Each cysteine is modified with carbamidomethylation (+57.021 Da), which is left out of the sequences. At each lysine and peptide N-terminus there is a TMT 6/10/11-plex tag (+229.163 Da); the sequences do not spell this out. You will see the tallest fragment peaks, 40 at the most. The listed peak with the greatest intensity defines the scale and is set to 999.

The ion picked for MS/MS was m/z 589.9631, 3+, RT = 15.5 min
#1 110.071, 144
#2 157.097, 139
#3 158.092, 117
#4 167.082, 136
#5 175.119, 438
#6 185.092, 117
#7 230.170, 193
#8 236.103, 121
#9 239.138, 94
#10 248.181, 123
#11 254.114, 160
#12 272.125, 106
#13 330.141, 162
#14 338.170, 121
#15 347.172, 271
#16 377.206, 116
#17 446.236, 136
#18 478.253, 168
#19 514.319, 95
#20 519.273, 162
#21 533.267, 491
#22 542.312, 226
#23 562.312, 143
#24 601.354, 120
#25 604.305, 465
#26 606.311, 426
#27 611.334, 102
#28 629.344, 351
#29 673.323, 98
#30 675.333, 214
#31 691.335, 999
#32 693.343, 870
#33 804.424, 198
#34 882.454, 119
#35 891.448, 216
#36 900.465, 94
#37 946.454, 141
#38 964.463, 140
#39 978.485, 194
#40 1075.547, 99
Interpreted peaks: 175.119 y1, 446.236 y4, 533.267 y5, 604.305 y6, 691.335 y7, 804.424 y8, 891.448 y9, 978.485 y10, 1075.547 y11, 377.206 b1, 478.253 b2, 606.311 b3, 693.343 b4, 964.463 b7, 158.092 y1-NH3, 330.141 y3-NH3, 673.323 y7-H2O, 542.312 b3-CH4SO, 629.344 b4-CH4SO, 675.333 b4-H2O, 900.465 b7-CH4SO, 946.454 b7-H2O, 157.097 int. VG, 167.082 int. SP-H2O, 185.092 int. SP, 254.114 int. SPS-H2O, 272.125 int. SPS, 230.170 whole tag
Possible sequences:
1. M[Oxidation]TQSPSSLSASVGDR, probability 0.99
Formula: C68[13C]4H123N20[15N]O28S; Calculated monoisotopic mass: 1766.8672 Da; Intensity explained: 82%; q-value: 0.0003; Measured neutral mass: 1766.867 Da; Termini: one end was not made by the enzyme; Stretches of unproven order: V12-D14

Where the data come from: Sample organism: Homo sapiens. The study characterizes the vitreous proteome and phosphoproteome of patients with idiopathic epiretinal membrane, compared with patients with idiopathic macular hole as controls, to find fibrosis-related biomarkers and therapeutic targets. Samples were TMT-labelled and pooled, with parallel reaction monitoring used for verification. The enzyme used for digestion was trypsin. Tandem mass spectra were obtained on Orbitrap Exploris 480 by means of HCD fragmentation.